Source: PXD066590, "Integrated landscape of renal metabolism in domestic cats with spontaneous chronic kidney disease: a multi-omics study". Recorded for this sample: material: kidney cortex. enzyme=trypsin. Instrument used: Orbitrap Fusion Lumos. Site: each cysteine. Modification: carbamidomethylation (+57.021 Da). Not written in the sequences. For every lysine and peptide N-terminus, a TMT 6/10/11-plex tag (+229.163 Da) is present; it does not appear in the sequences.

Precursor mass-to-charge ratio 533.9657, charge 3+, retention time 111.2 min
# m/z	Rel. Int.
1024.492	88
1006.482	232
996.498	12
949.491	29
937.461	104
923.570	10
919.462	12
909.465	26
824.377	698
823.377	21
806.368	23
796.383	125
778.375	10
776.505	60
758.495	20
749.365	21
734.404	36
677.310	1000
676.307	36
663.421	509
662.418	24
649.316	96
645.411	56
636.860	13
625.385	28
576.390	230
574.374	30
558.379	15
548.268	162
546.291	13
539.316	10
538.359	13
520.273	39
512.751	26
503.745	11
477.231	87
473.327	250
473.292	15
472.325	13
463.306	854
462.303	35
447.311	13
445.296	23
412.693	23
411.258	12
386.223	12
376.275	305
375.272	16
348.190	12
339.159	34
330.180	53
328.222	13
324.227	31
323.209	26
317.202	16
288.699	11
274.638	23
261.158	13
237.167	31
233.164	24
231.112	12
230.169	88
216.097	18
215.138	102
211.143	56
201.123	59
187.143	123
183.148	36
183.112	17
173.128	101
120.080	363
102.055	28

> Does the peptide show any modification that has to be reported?
No, there is none to report.

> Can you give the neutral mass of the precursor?
Neutral mass: 1598.875 Da; formula: (m/z − 1.00728) × 3.

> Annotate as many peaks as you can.
b4 (677.310), y2 (463.306), b5 (824.377), y4 (663.421), imm(F) (120.080), y1 (376.275), b7-H2O (1006.482), y3 (576.390), b3 (548.268), a5 (796.383), b6 (937.461), int LS-CO (173.128), a4 (649.316), cleaved tag (230.169), b7 (1024.492), b2 (477.231), y5 (776.505), int LS (201.123), y4-H2O (645.411), int FLS-H2O (330.180), a3 (520.273), imm(E) (102.055), y4-H2O++ (323.209), a6 (909.465), int FL-CO (233.164), b5-H2O (806.368), y2-H2O (445.296), y5-H2O (758.495), int LS-H2O (183.112), b1 (317.202), y3-H2O (558.379), int FL (261.158), int FLS (348.190), a7 (996.498), y3++ (288.699), y6 (923.570)

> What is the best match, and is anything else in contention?
SCAEFLSLSK
Reliability: 0.99
Alternatives: none

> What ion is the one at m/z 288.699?
What appears at m/z 288.699 is y3++, namely the last 3 residues (LSK), charge 2+.

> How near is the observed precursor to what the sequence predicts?
The m/z should be 533.9654 in theory, so the error is +0.6 ppm.